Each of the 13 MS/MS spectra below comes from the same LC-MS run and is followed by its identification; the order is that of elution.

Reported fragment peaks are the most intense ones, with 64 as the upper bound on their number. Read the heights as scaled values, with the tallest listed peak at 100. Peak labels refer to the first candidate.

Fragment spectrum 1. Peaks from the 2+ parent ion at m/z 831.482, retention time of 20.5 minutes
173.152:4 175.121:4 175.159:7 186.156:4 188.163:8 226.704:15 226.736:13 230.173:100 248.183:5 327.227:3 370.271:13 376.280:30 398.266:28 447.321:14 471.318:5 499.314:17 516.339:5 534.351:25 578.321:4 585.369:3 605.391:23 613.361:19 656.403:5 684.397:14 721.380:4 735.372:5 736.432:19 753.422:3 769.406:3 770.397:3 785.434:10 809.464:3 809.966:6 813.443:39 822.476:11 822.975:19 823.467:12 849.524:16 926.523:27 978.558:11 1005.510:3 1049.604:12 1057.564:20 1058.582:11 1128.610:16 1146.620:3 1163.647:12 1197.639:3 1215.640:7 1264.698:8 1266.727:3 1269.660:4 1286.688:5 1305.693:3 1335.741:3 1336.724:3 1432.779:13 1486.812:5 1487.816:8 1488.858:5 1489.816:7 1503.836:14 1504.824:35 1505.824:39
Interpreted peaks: 376.280 = y1; 447.321 = y2; 534.351 = y3; 605.391 = y4; 736.432 = y5; 849.524 = y6; 978.558 = y7; 1049.604 = y8; 1163.647 = y9; 1264.698 = y10; 1335.741 = y11; 327.227 = b1; 398.266 = b2; 499.314 = b3; 613.361 = b4; 684.397 = b5; 813.443 = b6; 926.523 = b7; 1057.564 = b8; 1128.610 = b9; 1215.640 = b10; 1286.688 = b11; 516.339 = y3-H2O; 1146.620 = y9-NH3; 1197.639 = b10-H2O; 1269.660 = b11-NH3; 370.271 = a2; 471.318 = a3; 585.369 = a4; 656.403 = a5; 822.476 = prec-H2O++; 822.975 = prec-NH3++; 230.173 = intact tag; 823.467 = prec-NH3++ isotope; 1058.582 = b8 isotope; 1336.724 = y11 isotope
Sequence: [TMT6plex]-PATNAELMASAK[TMT6plex]
Conf.: 99%
Competing matches: none

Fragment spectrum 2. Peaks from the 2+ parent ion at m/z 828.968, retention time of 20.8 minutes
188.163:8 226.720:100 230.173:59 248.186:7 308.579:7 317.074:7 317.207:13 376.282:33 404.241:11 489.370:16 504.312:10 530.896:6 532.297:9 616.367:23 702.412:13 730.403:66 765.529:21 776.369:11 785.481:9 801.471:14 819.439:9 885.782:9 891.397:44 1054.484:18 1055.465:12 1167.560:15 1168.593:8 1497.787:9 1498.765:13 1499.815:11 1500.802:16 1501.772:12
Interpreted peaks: 376.282 = y1; 489.370 = y2; 765.529 = y4; 317.207 = b1; 404.241 = b2; 532.297 = b3; 776.369 = b5; 891.397 = b6; 1054.484 = b7; 1167.560 = b8; 504.312 = a3; 819.439 = prec-H2O++; 230.173 = intact tag
Sequence: [TMT6plex]-SSQEDDYILK[TMT6plex] isolated at M+1
Conf.: 99%
Competing matches: none

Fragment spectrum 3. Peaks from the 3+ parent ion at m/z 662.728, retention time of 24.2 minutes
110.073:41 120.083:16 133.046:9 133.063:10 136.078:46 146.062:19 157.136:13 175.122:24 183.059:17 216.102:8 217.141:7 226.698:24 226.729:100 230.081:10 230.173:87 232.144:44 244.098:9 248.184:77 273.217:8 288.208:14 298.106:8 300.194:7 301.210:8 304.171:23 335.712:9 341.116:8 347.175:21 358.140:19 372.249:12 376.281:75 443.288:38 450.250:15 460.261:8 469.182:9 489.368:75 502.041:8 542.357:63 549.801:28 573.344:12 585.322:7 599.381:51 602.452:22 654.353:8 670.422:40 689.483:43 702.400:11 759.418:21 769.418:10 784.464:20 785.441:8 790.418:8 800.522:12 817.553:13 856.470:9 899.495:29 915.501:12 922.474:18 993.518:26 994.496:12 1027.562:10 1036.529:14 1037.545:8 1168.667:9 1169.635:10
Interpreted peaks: 376.281 = y1; 489.368 = y2; 602.452 = y3; 689.483 = y4; 817.553 = y5; 301.210 = b1; 372.249 = b2; 443.288 = b3; 542.357 = b4; 599.381 = b5; 670.422 = b6; 784.464 = b7; 899.495 = b8; 1027.562 = b9; 1169.635 = b11; 800.522 = y5-NH3; 273.217 = a1; 358.140 = NN[Deamidated]Q internal; 230.173 = intact tag
Sequence: [TMT6plex]-AAAVGANN[Deamidated]QAAQSILK[TMT6plex]
Conf.: 90%
Competing matches: [TMT6plex]-AAAVGAN[Deamidated]NQAAQSILK[TMT6plex] (10%)

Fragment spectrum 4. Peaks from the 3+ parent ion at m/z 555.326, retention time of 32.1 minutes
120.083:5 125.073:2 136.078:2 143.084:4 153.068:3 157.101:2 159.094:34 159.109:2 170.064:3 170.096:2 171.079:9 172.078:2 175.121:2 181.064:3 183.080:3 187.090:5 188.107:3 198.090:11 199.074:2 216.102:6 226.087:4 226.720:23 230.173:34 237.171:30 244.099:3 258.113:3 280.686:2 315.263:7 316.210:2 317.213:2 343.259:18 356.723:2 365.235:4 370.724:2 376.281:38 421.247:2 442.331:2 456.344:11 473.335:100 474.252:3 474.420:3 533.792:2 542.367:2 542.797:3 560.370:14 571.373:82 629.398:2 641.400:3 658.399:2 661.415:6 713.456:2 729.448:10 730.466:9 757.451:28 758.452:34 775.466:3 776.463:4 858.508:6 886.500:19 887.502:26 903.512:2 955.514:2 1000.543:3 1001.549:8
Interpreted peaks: 376.281 = y1; 473.335 = y2; 237.171 = y2++; 560.370 = y3; 280.686 = y3++; 661.415 = y4; 775.466 = y5; 343.259 = b1; 456.344 = b2; 571.373 = b3; 757.451 = b4; 886.500 = b5; 1000.543 = b6; 315.263 = a1; 858.508 = a5; 188.107 = NT-CO internal; 198.090 = NT-H2O internal; 216.102 = NT internal; 226.087 = EN-H2O internal; 244.099 = EN internal; 159.094 = W immonium; 230.173 = intact tag; 758.452 = b4 isotope; 776.463 = y5 isotope; 887.502 = b5 isotope; 1001.549 = b6 isotope
Sequence: [TMT6plex]-ILDWENTSPK[TMT6plex] isolated at M+3
Conf.: 98%
Competing matches: none

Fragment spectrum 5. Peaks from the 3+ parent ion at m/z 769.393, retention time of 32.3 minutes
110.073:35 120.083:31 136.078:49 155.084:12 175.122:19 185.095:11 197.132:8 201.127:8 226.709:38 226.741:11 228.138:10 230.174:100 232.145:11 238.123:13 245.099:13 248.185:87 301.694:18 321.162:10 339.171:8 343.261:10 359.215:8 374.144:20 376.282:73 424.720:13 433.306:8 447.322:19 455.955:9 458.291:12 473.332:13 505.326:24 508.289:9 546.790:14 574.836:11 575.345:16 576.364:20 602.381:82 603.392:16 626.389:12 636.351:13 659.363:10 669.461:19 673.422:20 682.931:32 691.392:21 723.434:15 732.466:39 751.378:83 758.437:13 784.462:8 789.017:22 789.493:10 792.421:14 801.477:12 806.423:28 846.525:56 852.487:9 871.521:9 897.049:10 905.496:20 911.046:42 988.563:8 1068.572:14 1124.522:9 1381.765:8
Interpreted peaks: 376.282 = y1; 447.322 = y2; 576.364 = y3; 691.392 = y4; 806.423 = y5; 905.496 = y6; 1068.572 = y7; 508.289 = b2; 636.351 = b3; 751.378 = b4; 1124.522 = b7; 374.144 = PM[Oxidation]E internal; 120.083 = F immonium; 136.078 = Y immonium; 230.174 = intact tag
Sequence: [TMT6plex]-FMQDPM[Oxidation]EIYVDDEAK[TMT6plex] isolated at M+1
Conf.: 99%
Competing matches: none

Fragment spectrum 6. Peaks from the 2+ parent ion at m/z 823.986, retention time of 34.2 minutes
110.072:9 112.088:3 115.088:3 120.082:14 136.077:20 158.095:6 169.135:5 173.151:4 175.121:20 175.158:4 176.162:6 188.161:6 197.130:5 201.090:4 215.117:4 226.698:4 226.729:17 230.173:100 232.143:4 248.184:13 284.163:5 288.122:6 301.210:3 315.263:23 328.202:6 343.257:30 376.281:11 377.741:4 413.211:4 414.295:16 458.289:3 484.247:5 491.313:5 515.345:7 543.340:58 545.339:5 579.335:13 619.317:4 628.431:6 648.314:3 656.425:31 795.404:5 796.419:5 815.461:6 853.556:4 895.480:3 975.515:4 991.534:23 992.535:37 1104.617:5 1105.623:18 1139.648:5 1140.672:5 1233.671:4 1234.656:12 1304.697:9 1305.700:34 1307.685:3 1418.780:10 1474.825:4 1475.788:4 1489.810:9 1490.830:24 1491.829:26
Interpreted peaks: 175.121 = y1; 232.143 = y2; 579.335 = y5; 795.404 = y7; 991.534 = y9; 1104.617 = y10; 1233.671 = y11; 1304.697 = y12; 343.257 = b1; 414.295 = b2; 543.340 = b3; 656.425 = b4; 158.095 = y1-NH3; 215.117 = y2-NH3; 328.202 = y3-NH3; 315.263 = a1; 515.345 = a3; 628.431 = a4; 815.461 = prec-NH3++; 284.163 = PVS internal; 288.122 = SEA internal; 413.211 = PVSE internal; 484.247 = PVSEA internal; 112.088 = R-NH3 immonium; 136.077 = Y immonium; 230.173 = intact tag; 796.419 = y7 isotope
Sequence: [TMT6plex]-IAQ[Deamidated]IPVSEAYLGR
Conf.: 99%
Competing matches: none

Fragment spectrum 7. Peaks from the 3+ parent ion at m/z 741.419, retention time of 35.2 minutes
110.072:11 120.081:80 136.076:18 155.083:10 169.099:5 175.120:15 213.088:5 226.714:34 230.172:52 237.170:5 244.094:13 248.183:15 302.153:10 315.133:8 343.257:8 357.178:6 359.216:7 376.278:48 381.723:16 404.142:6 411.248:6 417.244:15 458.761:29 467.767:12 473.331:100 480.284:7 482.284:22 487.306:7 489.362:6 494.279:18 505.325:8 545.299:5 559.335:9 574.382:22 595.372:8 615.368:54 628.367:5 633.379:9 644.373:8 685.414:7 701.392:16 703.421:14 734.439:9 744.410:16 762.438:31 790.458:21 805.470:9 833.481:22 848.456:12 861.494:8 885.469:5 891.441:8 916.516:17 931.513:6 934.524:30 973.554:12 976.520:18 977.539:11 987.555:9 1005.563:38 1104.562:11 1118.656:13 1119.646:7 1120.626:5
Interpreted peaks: 376.278 = y1; 473.331 = y2; 237.170 = y2++; 574.382 = y3; 703.421 = y4; 790.458 = y5; 861.494 = y6; 976.520 = y7; 343.257 = b1; 487.306 = b3; 615.368 = b4; 762.438 = b5; 833.481 = b6; 934.524 = b7; 1005.563 = b8; 1118.656 = b9; 685.414 = y4-H2O; 916.516 = b7-H2O; 987.555 = b8-H2O; 734.439 = a5; 805.470 = a6; 244.094 = QN[Deamidated] internal; 315.133 = QN[Deamidated]A internal; 357.178 = IQN[Deamidated] internal; 120.081 = F immonium; 230.172 = intact tag; 977.539 = y7 isotope; 1119.646 = b9 isotope
Sequence: [TMT6plex]-LGSQFATAIQN[Deamidated]ASETPK[TMT6plex]
Conf.: 85%
Competing matches: none

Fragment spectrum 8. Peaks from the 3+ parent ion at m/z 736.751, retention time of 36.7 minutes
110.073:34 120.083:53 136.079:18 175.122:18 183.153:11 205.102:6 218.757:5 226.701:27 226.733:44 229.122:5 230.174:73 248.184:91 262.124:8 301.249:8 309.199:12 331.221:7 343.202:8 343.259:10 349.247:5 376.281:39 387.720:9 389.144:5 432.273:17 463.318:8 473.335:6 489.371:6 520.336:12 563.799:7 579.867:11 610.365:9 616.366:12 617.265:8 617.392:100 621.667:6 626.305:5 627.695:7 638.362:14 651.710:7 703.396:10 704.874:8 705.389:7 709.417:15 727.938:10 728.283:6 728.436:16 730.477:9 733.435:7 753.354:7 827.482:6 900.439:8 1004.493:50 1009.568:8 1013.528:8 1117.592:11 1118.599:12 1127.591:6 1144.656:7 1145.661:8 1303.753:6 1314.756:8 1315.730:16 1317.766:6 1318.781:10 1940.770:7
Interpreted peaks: 376.281 = y1; 463.318 = y2; 520.336 = y3; 617.392 = y4; 309.199 = y4++; 730.477 = y5; 1318.781 = y11; 331.221 = b1; 432.273 = b2; 616.366 = b4; 703.396 = b5; 1004.493 = b8; 1117.592 = b9; 262.124 = FGG internal; 389.144 = SADD internal; 120.083 = F immonium; 230.174 = intact tag; 1118.599 = b9 isotope
Sequence: [TMT6plex]-TTPSSADDLFGGVIPGSK[TMT6plex] isolated at M+1
Conf.: 99%
Competing matches: none

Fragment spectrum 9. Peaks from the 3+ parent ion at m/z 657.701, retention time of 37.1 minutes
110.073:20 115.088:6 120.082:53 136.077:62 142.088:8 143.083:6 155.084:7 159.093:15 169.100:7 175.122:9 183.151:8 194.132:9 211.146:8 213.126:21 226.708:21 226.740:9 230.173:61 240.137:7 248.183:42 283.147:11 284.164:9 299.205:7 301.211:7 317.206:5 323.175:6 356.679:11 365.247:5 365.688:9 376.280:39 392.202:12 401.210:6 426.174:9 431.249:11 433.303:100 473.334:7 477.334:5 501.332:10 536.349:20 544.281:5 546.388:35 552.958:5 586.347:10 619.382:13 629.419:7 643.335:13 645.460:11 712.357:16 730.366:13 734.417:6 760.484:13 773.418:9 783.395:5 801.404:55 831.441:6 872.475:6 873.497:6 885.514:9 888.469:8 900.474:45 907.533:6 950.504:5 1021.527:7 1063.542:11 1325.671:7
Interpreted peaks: 376.280 = y1; 433.303 = y2; 546.388 = y3; 645.460 = y4; 760.484 = y5; 317.206 = b1; 431.249 = b2; 643.335 = b4; 730.366 = b5; 801.404 = b6; 900.474 = b7; 1063.542 = b8; 712.357 = b5-H2O; 783.395 = b6-H2O; 773.418 = a6; 872.475 = a7; 426.174 = YFD internal; 120.082 = F immonium; 136.077 = Y immonium; 230.173 = intact tag
Sequence: [TMT6plex]-SNPDSAVYFDVLGK[TMT6plex] isolated at M+1
Conf.: 99%
Competing matches: none

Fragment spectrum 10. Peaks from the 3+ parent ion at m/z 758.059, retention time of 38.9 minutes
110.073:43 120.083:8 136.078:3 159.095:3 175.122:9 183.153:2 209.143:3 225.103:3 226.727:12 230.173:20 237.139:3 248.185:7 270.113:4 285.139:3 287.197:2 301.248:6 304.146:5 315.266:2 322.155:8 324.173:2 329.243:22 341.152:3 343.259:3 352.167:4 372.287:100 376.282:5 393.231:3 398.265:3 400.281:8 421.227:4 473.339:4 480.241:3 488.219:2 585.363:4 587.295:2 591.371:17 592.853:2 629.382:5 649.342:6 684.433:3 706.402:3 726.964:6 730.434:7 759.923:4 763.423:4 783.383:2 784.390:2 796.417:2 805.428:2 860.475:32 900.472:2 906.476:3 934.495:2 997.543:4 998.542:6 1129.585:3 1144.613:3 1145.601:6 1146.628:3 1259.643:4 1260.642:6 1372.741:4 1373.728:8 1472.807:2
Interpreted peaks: 175.122 = y1; 591.371 = y5; 706.402 = y6; 763.423 = y7; 860.475 = y8; 997.543 = y9; 1144.613 = y10; 1259.643 = y11; 1372.741 = y12; 329.243 = b1; 480.241 = b2; 900.472 = b6; 796.417 = y14-NH3++; 783.383 = b5-H2O; 301.248 = a1; 270.113 = PGD internal; 304.146 = PSH-H2O internal; 322.155 = PSH internal; 324.173 = SHV internal; 341.152 = PGDA internal; 421.227 = PSHV internal; 488.219 = PGDAF internal; 587.295 = PGDAFV internal; 649.342 = PSHVLD internal; 110.073 = H immonium; 120.083 = F immonium; 230.173 = intact tag; 784.390 = b5-H2O isotope; 1260.642 = y11 isotope
Sequence: [TMT6plex]-VC[Trioxidation]PSHVLDFHPGDAFVVR
Conf.: 90%
Competing matches: none

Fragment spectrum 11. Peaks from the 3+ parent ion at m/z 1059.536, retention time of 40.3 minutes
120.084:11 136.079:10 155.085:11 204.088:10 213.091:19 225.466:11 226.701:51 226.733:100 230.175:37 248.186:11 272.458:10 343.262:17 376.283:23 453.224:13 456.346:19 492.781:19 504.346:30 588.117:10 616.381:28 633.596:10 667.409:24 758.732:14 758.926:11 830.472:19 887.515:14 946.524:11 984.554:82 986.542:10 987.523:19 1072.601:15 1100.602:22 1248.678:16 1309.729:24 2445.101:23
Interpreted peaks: 376.283 = y1; 504.346 = y2; 667.409 = y3; 830.472 = y4; 887.515 = y5; 984.554 = y6; 492.781 = y6++; 1309.729 = y9; 343.262 = b1; 456.346 = b2; 616.381 = b3; 987.523 = b7; 1100.602 = b8; 1072.601 = a8; 155.085 = PG internal; 213.091 = DP internal; 120.084 = F immonium; 136.079 = Y immonium; 230.175 = intact tag
Sequence: [TMT6plex]-IIC[Carbamidomethyl]PGC[Carbamidomethyl]GIFM[Oxidation]QDNDPDLPGYYQK[TMT6plex] isolated at M+1
Conf.: 95%
Competing matches: none

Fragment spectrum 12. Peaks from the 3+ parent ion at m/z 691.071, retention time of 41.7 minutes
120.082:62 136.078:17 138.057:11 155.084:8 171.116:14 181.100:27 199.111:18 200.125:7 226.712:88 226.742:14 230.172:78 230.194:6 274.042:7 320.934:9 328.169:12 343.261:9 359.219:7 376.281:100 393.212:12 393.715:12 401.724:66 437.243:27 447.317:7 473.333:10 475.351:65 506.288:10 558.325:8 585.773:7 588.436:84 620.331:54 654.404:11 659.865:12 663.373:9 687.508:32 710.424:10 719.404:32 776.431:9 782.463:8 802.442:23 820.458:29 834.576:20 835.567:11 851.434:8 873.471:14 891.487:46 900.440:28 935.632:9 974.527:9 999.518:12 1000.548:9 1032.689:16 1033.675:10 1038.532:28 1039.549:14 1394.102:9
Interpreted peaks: 376.281 = y1; 475.351 = y2; 588.436 = y3; 687.508 = y4; 834.576 = y5; 935.632 = y6; 1032.689 = y7; 359.219 = b1; 506.288 = b2; 620.331 = b3; 719.404 = b4; 820.458 = b5; 891.487 = b6; 1038.532 = b7; 802.442 = b5-H2O; 873.471 = b6-H2O; 974.527 = b7-CH4SO; 171.116 = PT-CO internal; 181.100 = PT-H2O internal; 199.111 = PT internal; 120.082 = F immonium; 230.172 = intact tag; 835.567 = y5 isotope; 1033.675 = y7 isotope; 1039.549 = b7 isotope
Sequence: [TMT6plex]-EFNVTAM[Oxidation]PTFVLVK[TMT6plex] isolated at M+1
Conf.: 99%
Competing matches: none

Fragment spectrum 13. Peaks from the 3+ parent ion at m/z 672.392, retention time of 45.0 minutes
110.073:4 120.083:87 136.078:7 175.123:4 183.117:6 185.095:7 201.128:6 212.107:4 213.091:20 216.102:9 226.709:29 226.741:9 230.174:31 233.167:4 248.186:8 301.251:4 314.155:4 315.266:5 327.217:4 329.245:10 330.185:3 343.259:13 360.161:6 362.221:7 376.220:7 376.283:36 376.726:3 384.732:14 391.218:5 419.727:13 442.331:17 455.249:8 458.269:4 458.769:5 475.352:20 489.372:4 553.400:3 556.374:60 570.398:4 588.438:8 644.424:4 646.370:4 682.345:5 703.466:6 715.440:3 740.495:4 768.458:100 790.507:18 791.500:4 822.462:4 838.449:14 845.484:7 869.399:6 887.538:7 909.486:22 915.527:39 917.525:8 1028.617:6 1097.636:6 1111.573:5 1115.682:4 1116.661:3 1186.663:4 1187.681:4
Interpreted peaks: 376.283 = y1; 475.352 = y2; 588.438 = y3; 703.466 = y4; 790.507 = y5; 838.449 = b6; 909.486 = b7; 1111.573 = b9; 845.484 = b7-CH4SO; 120.083 = F immonium; 230.174 = intact tag; 791.500 = y5 isotope
Sequence: [TMT6plex]-M[Oxidation]ASFVGAMAISDLVK[TMT6plex] isolated at M+1
Conf.: 99%
Competing matches: none

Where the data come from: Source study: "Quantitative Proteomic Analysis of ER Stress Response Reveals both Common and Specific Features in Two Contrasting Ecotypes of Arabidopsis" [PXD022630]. Sample organism: Arabidopsis thaliana. Conditions of this sample: material: whole seedlings. The proteins were cleaved with trypsin. MS instrument: Q Exactive | fragmentation: HCD.